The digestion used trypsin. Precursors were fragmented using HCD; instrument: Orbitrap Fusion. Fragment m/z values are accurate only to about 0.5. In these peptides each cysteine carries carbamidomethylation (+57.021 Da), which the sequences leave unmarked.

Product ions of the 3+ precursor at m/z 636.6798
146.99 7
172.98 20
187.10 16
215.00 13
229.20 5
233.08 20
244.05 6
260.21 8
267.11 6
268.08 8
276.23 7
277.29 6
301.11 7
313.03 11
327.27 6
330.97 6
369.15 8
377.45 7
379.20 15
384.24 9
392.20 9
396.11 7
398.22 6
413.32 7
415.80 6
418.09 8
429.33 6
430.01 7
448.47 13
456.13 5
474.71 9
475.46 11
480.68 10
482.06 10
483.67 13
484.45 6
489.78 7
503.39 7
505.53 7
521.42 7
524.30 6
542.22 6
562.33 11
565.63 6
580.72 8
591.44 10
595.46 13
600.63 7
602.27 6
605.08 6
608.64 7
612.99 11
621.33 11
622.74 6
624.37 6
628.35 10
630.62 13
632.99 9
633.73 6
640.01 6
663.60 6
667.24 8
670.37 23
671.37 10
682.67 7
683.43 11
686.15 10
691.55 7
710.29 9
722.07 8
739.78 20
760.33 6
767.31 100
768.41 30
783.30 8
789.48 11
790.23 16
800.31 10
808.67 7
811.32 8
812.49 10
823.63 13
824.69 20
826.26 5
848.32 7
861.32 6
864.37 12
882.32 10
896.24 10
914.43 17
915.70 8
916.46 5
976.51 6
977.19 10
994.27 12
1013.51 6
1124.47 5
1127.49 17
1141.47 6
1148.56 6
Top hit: NGSATIVHNVFPPALLEK with an M+1 precursor 0.90; [-17.0265]-QALTIVGTLPFTYMLEK 0.05
More than one sequence is compatible with the scan.
Modified residues: none; Molecular formula: C87H139N23O25; Theoretical neutral mass: 1906.0312 Da; Bond coverage: 9 of 17; Order not shown by the fragments: N1-A4, T5-V7, P13-L16
Peak annotations (top candidate): 146.99: y1 | 276.23: y2 | 313.03: b4-NH3 | 384.24: y7^2+ | 630.62: precursor-H2O^3+ | 632.99: y11^2+ | 670.37: y6 | 671.37: y6 13C | 767.31: y7 | 768.41: y7 13C | 789.48: y14^2+ | 914.43: y8 | 1013.51: y9 | 1127.49: y10